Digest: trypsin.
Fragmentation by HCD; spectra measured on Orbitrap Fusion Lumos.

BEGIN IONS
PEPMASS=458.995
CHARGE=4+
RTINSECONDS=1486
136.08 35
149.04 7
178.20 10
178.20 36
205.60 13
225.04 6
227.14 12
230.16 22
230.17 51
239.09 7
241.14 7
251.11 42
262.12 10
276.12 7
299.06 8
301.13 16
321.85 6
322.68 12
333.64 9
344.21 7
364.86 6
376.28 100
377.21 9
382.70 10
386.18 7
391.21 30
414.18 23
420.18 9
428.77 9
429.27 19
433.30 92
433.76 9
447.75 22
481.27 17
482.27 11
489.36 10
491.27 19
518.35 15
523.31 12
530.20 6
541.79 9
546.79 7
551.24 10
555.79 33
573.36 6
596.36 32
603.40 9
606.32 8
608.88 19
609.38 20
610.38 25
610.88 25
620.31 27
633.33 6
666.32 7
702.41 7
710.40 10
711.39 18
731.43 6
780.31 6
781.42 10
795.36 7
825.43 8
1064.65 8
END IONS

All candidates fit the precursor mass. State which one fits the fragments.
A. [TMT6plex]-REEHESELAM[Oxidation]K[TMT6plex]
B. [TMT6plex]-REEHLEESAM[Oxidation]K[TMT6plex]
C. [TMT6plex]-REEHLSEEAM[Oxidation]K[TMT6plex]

C, i.e. [TMT6plex]-REEHLSEEAM[Oxidation]K[TMT6plex].

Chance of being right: 99%
Identified fragments: y1 376.28 | y2 523.31 | b3^2 322.68 | b4 781.42 | b4^2 391.21 | b5^2 447.75 | b6^2 491.27 | b7^2 555.79 | b8^2 620.31 | b4-NH3^2 382.70 | b6-H2O^2 482.27 | b7-H2O^2 546.79 | intact tag 230.17